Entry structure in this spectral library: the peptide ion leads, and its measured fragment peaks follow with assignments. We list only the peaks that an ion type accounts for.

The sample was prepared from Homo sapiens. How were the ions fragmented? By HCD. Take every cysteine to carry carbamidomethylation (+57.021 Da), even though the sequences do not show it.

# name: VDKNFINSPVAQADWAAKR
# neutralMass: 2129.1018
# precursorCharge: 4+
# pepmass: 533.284
     peak       m/z      Int.     label
        1   159.091        45     Imm-W
        2   169.133       100 internal-PV-CO
        3   175.119        54      y(1)
        4   187.108        26      a(2)
        5   197.128        56 internal-PV
        6   200.103        22 internal-AQ
        7   268.165        19 internal-PVA
        8   374.251        22      y(3)
        9   404.888        30  y(11)+++
       10   445.288        33      y(4)
       11   464.737        24 y(8)-NH3++
       12   508.767        71    y(9)++
       13   558.301        25   y(10)++
       14   604.311        44      b(5)
       15   606.827        97   y(11)++
       16   631.367        59      y(5)
       17   699.378        20  b(6)-H2O
       18   746.394        46      y(6)
       19   817.430        72      y(7)
       20   945.488        39      y(8)
       21  1016.525        89      y(9)
END
Confidence: 99%

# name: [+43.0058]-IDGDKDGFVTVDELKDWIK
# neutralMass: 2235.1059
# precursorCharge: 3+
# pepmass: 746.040
     peak       m/z      Int.     label
        1   157.097        33      b(1)
        2   159.091        23     Imm-W
        3   173.128        26 internal-VT-CO
        4   201.123        28 internal-VT
        5   260.196        20      y(2)
        6   446.274        47      y(3)
        7   457.259        28 y(7)-H2O++
        8   523.778        22    y(8)++
        9   543.291        22  y(4)-H2O
       10   561.301        44      y(4)
       11   573.308        22    y(9)++
       12   623.836        25   y(10)++
       13   655.669        24  y(17)+++
       14   656.003        35 y(17)+++ 13C
       15   689.396        48      y(5)
       16   694.011        24  y(18)+++
       17   740.366        22  p-NH3+++
       18   744.307        18      b(7)
       19   891.378        21      b(8)
       20   895.927        29   b(16)++
       21   931.524        24      y(7)
       22  1040.512        19   y(18)++
       23  1046.546       100      y(8)
       24  1073.480        18 b(10)-H2O
       25  1145.615        36      y(9)
       26  1246.662        52     y(10)
END
Confidence: 99%

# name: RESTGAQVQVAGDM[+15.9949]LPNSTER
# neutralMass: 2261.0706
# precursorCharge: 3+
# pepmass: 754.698
     peak       m/z      Int.     label
        1   175.119        16      y(1)
        2   228.135        27 internal-QV
        3   244.093         7 internal-AGD
        4   320.092        15 internal-GDM[+15.9949]
        5   352.174        11    y(6)++
        6   365.678        18    b(7)++
        7   391.130         8 internal-AGDM[+15.9949]
        8   415.212        13    b(8)++
        9   479.240        11    b(9)++
       10   492.243         8      y(4)
       11   531.252        17      b(5)
       12   602.290        40      b(6)
       13   606.286        10      y(5)
       14   686.314         9  y(6)-NH3
       15   702.352        10      a(7)
       16   703.338       100      y(6)
       17   730.349        99      b(7)
       18   801.424        20      a(8)
       19   816.422        24      y(7)
       20   829.417        34      b(8)
       21   899.461        19 y(8)-CH4SO
       22   929.482        12      a(9)
       23   957.476        46      b(9)
       24   963.460        12      y(8)
       25  1028.552        14     a(10)
       26  1056.542        15     b(10)
       27  1071.508        32 y(10)-CH4SO
       28  1127.580        10     b(11)
       29  1135.507        30     y(10)
       30  1142.546        27 y(11)-CH4SO
       31  1206.541        31     y(11)
       32  1241.614        14 y(12)-CH4SO
       33  1305.609        17     y(12)
END
Confidence: 99%